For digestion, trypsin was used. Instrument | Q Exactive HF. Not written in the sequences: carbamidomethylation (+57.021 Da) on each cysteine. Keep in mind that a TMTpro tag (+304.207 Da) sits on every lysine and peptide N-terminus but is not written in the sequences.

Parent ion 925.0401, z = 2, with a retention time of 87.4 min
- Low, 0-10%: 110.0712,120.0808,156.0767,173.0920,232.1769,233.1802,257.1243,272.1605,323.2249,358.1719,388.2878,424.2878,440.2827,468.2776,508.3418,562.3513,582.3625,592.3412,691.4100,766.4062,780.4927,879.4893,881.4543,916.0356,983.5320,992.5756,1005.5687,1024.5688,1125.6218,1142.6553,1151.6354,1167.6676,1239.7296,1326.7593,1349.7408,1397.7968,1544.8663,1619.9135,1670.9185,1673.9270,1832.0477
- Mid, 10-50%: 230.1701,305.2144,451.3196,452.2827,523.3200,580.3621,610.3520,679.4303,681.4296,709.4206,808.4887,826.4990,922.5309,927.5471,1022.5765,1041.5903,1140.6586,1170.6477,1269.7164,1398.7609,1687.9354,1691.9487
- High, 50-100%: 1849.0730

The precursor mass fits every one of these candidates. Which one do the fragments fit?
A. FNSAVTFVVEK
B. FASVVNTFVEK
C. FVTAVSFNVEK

Pick B, FASVVNTFVEK.

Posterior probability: 0.99
Annotation: F immonium = 120.0808, cleaved tag = 305.2144, a1 = 424.2878, y1 = 451.3196, b1 = 452.2827, b2 = 523.3200, y2-18 = 562.3513, y2 = 580.3621, a3 = 582.3625, b3-18 = 592.3412, b3 = 610.3520, y3 = 679.4303, a4 = 681.4296, b4-18 = 691.4100, b4 = 709.4206, a5 = 780.4927, b5 = 808.4887, y4 = 826.4990, prec-18^2+ = 916.0356, b6 = 922.5309, y5 = 927.5471, b7-18 = 1005.5687, y6-17 = 1024.5688, y6 = 1041.5903, y7 = 1140.6586, a8 = 1142.6553, b8 = 1170.6477, y8 = 1239.7296, b9 = 1269.7164, y9 = 1326.7593, y10 = 1397.7968, b10 = 1398.7609, prec = 1849.0730